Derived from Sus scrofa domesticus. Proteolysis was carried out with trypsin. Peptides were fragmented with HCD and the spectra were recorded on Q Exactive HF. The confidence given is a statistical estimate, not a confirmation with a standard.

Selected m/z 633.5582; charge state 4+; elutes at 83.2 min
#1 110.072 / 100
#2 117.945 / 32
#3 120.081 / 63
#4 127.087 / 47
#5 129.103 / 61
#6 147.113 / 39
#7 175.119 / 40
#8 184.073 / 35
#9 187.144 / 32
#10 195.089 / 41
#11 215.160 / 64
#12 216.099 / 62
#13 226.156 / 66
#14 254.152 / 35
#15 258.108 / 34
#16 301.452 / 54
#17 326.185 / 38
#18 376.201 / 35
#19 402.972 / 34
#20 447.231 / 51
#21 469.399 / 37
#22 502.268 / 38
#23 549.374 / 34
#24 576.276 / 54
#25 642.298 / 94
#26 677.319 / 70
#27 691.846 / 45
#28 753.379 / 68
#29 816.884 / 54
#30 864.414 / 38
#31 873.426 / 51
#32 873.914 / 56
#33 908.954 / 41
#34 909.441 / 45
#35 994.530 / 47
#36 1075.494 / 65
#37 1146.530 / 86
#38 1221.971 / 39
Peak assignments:
| m/z | ion |
|---|---|
| 175.12 | y1 +R |
| 376.20 | y4 +GGS |
| 447.23 | y5 +A |
| 576.28 | y6 +E |
| 677.32 | y7 +T |
| 1075.49 | y10 +NHF |
| 1146.53 | y11 +A |
| 642.30 | y12(2+) +H |
| 816.88 | y15(2+) +SYV |
| 873.43 | y16(2+) +L |
| 908.95 | y17(2+) +A |
| 864.41 | y16-18(2+) |
| 184.07 | b3-18 |
| 216.10 | int(NT) |
| 258.11 | int(EAG) |
| 110.07 | immonium H |
| 120.08 | immonium F |
Top hit: GGSGLNTGAALSYVHANHFTEAGGSR (strong, 90%)
Molecular formula: C107H163N35O37
Monoisotopic mass: 2530.1949 Da
Precursor neutral mass: 2530.204 Da
Residues the ladder does not order: G1-A9, S12-V14, N17-F19, G23-S25